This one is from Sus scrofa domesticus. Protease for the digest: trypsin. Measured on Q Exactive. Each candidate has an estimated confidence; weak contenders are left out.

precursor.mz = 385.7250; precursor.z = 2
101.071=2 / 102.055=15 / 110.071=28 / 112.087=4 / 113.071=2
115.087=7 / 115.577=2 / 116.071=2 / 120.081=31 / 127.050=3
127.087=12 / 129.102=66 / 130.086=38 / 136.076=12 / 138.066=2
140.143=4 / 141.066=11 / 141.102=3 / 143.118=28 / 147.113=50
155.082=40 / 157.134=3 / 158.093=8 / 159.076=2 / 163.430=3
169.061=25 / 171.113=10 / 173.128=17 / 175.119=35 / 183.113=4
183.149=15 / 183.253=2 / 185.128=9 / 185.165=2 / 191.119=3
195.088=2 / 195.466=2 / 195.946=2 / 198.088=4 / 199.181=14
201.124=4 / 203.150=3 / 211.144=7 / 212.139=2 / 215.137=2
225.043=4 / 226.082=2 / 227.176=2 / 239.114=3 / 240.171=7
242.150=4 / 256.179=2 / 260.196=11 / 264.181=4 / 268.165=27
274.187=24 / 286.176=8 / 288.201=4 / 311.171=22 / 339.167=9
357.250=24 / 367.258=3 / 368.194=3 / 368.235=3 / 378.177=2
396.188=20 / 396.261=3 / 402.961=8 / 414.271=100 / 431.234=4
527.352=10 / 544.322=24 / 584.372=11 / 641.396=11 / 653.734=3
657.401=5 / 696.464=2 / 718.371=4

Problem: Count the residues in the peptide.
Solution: Residues: 8.

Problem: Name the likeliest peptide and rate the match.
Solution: EGGLGPLK
ID confidence: high

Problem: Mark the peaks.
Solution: 147.113 y1 +K, 260.196 y2 +L, 357.250 y3 +P, 414.271 y4 +G, 527.352 y5 +L, 264.181 y5++, 584.372 y6 +G, 641.396 y7 +G, 129.102 y1-H2O, 130.086 y1-NH3, 396.261 y4-H2O, 169.061 b2-H2O, 226.082 b3-H2O, 339.167 b4-H2O, 396.188 b5-H2O, 102.055 a1, 159.076 a2, 268.165 internal-LGP

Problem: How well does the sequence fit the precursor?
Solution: By calculation the m/z is 385.7240, which means an error of +2.6 ppm.